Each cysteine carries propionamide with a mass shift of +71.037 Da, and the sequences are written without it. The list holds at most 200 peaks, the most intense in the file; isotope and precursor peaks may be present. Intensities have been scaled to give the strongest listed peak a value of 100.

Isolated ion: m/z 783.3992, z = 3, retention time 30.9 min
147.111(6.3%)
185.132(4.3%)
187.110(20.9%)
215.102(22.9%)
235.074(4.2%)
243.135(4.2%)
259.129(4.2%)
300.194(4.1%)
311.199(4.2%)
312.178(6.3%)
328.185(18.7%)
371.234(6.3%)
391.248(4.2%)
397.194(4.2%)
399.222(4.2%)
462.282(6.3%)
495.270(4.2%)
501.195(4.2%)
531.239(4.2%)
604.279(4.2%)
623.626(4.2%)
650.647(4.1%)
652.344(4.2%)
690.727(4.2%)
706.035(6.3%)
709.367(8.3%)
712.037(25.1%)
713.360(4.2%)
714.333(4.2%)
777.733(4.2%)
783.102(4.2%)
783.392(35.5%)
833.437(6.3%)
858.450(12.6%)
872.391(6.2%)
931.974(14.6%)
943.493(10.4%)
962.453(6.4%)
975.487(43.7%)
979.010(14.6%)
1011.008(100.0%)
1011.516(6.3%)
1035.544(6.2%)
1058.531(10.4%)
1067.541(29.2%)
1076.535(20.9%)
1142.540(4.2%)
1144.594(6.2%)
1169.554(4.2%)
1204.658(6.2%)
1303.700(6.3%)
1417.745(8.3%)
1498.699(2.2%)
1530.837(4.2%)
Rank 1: DVLASM[Oxidation]GQLNVKNEELEAMIK
Assignment confidence: almost certain
PTMs: oxidation on M6 | Explained intensity: 78% | Bonds covered: 12 of 20 | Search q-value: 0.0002 | Order not fixed by the main ion series: D1-V2, G7-Q8, V11-K12, N13-E14, E15-E17, A18-I20
Ions assigned: 1011.008 -> y18^2+, 975.487 -> y17^2+, 783.392 -> p^3+, 1067.541 -> y19^2+, 712.037 -> y19^3+, 215.102 -> b2, 187.110 -> a2, 1076.535 -> y9, 328.185 -> b3, 931.974 -> y16^2+, 979.010 -> y18-CH4SO^2+, 858.450 -> y15^2+, 1058.531 -> y9-H2O, 709.367 -> y12^2+, 1417.745 -> y12, 147.111 -> y1, 462.282 -> y4, 833.437 -> y7, 1011.516 -> y18^2+ 13C, 1303.700 -> y11, 1035.544 -> y19-CH4SO^2+, 235.074 -> internal SM[Oxidation], 243.135 -> internal EL, 399.222 -> b4, 652.344 -> y11^2+, 777.733 -> p-NH3^3+, 1530.837 -> y13, 300.194 -> a3, 1498.699 -> b14-NH3

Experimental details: The sample comes from Dicentrarchus labrax. Conditions of this sample: run type: pooled QC. The protease here was trypsin. Spectrometer: TripleTOF 5600.